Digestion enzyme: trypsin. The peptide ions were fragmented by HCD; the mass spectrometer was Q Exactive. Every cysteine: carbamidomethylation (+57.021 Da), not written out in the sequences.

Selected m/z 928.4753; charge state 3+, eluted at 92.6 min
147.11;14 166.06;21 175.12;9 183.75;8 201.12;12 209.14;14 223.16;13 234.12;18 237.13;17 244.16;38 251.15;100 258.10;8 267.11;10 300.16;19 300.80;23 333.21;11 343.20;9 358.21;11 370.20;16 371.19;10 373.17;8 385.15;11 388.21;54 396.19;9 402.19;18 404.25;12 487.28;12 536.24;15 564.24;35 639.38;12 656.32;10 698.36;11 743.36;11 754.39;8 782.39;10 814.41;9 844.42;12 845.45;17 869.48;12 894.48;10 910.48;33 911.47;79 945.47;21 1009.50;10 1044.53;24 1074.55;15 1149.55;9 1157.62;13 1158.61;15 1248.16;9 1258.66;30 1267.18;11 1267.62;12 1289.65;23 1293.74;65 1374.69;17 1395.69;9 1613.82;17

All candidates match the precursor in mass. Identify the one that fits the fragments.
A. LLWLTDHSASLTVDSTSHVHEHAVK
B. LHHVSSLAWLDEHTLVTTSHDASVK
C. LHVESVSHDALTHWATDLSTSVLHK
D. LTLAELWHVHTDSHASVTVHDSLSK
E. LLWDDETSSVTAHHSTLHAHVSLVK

B, that is, LHHVSSLAWLDEHTLVTTSHDASVK.

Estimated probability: 0.99
Annotated peaks: {"y1": 147.11, "a2": 223.16, "b2": 251.15, "y3": 333.21, "b3-H2O": 370.20, "int DASV": 373.17, "b3": 388.21, "y4": 404.25, "b4": 487.28, "y13²⁺": 698.36, "y7": 743.36, "b13-H2O²⁺": 754.39, "y8": 844.42, "b8": 845.45, "y9": 945.47, "y10": 1044.53, "y11": 1157.62, "y12": 1258.66}